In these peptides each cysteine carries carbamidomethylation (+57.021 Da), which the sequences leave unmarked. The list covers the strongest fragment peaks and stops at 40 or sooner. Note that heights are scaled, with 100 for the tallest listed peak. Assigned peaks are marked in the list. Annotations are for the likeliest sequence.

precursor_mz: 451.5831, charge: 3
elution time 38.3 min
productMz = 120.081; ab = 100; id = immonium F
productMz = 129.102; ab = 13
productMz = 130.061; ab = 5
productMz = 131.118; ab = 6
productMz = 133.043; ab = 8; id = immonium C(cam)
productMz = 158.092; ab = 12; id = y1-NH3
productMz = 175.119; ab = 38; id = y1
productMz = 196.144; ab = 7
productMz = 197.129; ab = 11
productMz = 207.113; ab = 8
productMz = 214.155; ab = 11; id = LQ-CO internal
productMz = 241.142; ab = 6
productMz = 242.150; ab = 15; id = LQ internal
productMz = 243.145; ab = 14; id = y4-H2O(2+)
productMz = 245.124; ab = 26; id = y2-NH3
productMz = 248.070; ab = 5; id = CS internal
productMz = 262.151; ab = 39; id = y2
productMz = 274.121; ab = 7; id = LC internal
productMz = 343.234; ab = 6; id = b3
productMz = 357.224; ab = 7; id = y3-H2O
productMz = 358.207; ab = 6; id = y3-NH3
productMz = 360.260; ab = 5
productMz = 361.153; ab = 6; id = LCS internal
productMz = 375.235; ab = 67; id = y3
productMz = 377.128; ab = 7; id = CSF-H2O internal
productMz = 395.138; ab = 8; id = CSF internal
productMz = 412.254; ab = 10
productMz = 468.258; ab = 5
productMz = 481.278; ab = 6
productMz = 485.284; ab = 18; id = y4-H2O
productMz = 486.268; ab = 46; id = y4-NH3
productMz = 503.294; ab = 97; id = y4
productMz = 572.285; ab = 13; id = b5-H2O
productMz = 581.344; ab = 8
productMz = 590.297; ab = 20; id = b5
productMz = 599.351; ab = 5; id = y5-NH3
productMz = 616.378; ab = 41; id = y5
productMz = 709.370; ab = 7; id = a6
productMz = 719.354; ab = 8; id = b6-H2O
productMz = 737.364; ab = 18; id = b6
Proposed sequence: KTLCSFLQISR
Est. probability: 99%
PTMs: only the fixed ones
Bond coverage: 7 of 10
Order taken from the database: K1-L3, C4-S5

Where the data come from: Experimental condition: run type: standard. Fragmentation used: HCD. Origin: chemical peptide synthesis.